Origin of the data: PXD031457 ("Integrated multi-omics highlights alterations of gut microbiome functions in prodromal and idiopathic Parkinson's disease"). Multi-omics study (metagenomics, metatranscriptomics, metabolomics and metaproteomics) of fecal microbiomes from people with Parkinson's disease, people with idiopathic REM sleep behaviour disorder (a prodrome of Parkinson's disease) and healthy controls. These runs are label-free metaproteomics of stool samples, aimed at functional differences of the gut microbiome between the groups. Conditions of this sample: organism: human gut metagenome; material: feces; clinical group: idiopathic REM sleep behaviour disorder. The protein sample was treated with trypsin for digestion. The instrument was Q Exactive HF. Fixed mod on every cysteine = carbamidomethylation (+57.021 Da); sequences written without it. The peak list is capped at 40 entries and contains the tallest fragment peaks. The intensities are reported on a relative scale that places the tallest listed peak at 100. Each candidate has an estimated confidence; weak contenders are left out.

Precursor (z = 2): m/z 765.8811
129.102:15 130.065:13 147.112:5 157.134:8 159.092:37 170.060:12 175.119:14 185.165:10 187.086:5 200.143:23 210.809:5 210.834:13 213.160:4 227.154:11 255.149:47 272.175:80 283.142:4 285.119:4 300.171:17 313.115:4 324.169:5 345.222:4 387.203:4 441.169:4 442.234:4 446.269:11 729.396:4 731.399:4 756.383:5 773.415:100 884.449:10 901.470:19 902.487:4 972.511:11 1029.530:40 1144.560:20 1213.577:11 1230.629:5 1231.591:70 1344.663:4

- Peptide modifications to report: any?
  Yes, it carries deamidation on N4.

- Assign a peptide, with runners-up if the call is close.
  WLSN[Deamidated]GAQPTETVAR
ID confidence: 99%

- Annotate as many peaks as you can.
  159.092 is W immonium; 175.119 is y(1); 272.175 is a(2); 300.171 is b(2); 345.222 is y(3); 387.203 is b(3); 442.234 is y(8)-H2O^2; 446.269 is y(4); 756.383 is y(7)-NH3; 773.415 is y(7); 884.449 is y(8)-NH3; 901.470 is y(8); 972.511 is y(9); 1029.530 is y(10); 1144.560 is y(11); 1213.577 is y(12)-H2O; 1231.591 is y(12); 1344.663 is y(13)

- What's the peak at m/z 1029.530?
  The peak at m/z 1029.530 belongs to y(10), i.e. the last 10 residues (GAQPTETVAR), charge 1+.